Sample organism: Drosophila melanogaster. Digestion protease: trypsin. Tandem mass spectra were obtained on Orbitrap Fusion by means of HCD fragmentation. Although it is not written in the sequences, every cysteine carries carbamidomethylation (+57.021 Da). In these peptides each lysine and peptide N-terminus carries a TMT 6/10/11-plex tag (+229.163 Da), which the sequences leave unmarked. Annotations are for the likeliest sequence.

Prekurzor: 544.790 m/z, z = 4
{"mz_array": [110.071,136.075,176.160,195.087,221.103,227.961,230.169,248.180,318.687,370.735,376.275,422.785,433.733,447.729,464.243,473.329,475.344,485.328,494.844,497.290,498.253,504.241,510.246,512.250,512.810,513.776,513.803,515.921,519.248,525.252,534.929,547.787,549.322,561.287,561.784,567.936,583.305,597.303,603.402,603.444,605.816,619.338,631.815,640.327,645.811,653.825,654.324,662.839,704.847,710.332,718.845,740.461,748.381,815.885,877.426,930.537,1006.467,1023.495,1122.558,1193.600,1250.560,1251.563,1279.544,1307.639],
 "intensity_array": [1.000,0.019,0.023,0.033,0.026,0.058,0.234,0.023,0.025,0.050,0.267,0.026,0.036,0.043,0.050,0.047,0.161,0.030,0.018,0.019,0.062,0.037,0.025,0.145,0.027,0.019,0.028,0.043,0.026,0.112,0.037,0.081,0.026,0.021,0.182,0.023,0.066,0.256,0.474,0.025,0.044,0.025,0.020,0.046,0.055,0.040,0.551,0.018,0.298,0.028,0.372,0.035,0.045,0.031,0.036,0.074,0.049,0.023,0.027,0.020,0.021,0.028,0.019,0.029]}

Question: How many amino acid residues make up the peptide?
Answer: Residue count: 15.

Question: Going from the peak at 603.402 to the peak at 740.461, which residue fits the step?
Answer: Gap of 137.059 observed, consistent with residue mass 137.059 for histidine (H).

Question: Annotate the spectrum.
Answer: y1 +K = 376.275 | y2 +V = 475.344 | y4 +GA = 603.402 | y5 +H = 740.461 | y5²⁺ = 370.735 | b3²⁺ +SYR = 318.687 | b5²⁺ +EE = 447.729 | b6 +E = 1023.495 | b6²⁺ = 512.250 | b7 +V = 1122.558 | b7²⁺ = 561.784 | b8 +A = 1193.600 | b8²⁺ = 597.303 | b9 +N = 1307.639 | b9²⁺ = 654.324 | b10²⁺ +E = 718.845 | b11³⁺ +H = 525.252 | b12²⁺ +G = 815.885 | b13³⁺ +A = 567.936 | b3-NH3 = 619.338 | b4-NH3 = 748.381 | b5-NH3 = 877.426 | b6-NH3 = 1006.467 | b9-NH3²⁺ = 645.811 | b10-NH3²⁺ = 710.332 | int HG = 195.087 | immonium H = 110.071 | immonium Y = 136.075 | cleaved tag = 230.169

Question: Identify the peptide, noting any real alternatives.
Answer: SYREEEVANEHGAVK
ID confidence: 99%

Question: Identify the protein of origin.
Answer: Proteasome subunit alpha type-7-1 (Prosalpha4, P22769), residues 177 to 191.

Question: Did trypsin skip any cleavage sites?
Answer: 1 found, after R3.

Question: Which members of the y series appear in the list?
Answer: y1, y2, y4 and y5.